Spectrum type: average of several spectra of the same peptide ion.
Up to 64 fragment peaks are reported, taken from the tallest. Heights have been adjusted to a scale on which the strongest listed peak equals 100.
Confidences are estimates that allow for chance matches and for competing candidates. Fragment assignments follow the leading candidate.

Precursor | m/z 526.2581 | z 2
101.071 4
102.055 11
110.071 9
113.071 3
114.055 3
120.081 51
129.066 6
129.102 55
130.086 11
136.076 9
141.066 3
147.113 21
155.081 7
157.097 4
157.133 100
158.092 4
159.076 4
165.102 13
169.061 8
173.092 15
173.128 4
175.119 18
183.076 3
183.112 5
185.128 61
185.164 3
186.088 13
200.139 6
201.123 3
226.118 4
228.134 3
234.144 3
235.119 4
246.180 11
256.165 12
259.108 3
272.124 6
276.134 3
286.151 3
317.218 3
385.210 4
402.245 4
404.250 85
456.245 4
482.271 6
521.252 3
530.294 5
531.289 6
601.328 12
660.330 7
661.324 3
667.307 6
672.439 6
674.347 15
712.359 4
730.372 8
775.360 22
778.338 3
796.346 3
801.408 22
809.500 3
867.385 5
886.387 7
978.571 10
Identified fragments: int AG-CO = 101.071, imm(E) = 102.055, int AG = 129.066, y1-H2O = 129.102, y1-NH3 = 130.086, int SA-H2O = 141.066, y1 = 147.113, a2 = 157.133, int SA = 159.076, b2 = 185.128, y2 = 246.180, b3 = 256.165, int AEA = 272.124, y3 = 317.218, b4 = 385.210, y4 = 404.250, b5 = 456.245, y7 = 667.307, y8-H2O = 778.338, y8 = 796.346, y9 = 867.385
Call: ALAEAGC(diox)SAVK, probability 99%
Matched intensity: 54%
Bonds covered: 8 of 10
Taxon: Escherichia coli

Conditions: The sample derives from Escherichia coli. Fragmentation by HCD.